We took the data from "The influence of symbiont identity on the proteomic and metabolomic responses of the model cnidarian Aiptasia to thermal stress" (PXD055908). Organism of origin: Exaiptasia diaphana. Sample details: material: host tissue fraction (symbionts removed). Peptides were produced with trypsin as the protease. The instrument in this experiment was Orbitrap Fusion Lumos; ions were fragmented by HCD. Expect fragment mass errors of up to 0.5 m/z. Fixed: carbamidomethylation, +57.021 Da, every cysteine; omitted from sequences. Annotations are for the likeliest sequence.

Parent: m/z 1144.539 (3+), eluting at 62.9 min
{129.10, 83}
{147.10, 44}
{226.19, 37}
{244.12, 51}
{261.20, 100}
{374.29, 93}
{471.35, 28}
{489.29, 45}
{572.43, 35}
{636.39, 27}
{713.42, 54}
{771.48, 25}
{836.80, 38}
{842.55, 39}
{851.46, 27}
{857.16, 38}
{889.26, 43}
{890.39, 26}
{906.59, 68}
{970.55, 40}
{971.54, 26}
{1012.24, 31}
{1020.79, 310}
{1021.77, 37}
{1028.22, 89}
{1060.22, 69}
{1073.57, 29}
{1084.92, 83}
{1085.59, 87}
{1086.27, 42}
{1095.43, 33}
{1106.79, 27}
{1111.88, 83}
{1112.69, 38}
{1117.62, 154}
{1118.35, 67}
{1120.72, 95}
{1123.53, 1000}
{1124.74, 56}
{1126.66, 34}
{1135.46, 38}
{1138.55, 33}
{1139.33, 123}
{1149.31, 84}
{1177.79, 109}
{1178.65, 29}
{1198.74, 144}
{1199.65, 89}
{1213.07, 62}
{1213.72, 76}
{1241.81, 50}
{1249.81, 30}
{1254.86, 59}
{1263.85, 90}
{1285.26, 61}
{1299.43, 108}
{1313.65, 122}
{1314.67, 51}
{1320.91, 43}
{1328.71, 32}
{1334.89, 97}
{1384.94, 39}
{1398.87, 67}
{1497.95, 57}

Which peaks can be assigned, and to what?
1020.79: b17++, 1117.62: y21++ or y11-H2O+, 1198.74: b10+, 1313.65: b11+, 1177.79: b21++, 1299.43: b24++, 261.20: y2+, 1334.89: b25++, 1120.72: b19++, 374.29: y3+, 1263.85: b23++ or y13+, 1199.65: b10+ isotope, 1149.31: b20++, 1111.88: b19-H2O++, 129.10: y1-H2O+, 1084.92: b18++, 1060.22: y20++, 1213.07: b22++, 1254.86: b23-H2O++, 713.42: b6+, 1314.67: b11+ isotope, 489.29: y4+, 147.10: y1+, 889.26: y17++, 970.55: b8+, 1135.46: y11+, 636.39: y5+, 971.54: b8+ isotope

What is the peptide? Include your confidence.
ARNELEQELDDLNDRLDEAGGATAAQM[Oxidation]DLNK - near certain